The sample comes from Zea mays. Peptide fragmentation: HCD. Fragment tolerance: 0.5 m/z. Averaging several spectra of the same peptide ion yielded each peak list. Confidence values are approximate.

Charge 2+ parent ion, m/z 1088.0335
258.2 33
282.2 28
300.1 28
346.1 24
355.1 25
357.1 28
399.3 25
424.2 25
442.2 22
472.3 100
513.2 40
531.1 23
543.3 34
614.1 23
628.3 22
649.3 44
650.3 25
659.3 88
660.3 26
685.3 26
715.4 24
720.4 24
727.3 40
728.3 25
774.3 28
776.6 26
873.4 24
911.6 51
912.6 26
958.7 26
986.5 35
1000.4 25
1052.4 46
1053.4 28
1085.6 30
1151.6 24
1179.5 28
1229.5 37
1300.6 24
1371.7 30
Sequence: VTVVC(cam)SSAAAAAEASDAAAPVEK
Match confidence: 90%
Lower-ranked matches: none in contention
Modified residues: carbamidomethylation on C5
Chemical formula: C90H151N25O35S
Cleavages seen: 9 of 22
Order not fixed by the main ion series: V1-V3, C5-A8, A11-E13, A14-D16, P20-K23
What each peak is:
mz,ion
258.2,y2-H2O
282.2,b3-H2O
300.1,b3
399.3,b4
472.3,y4
543.3,y5
628.3,b6-H2O
685.3,y7
715.4,b7-H2O
958.7,y10
1229.5,y13
1300.6,y14
1371.7,y15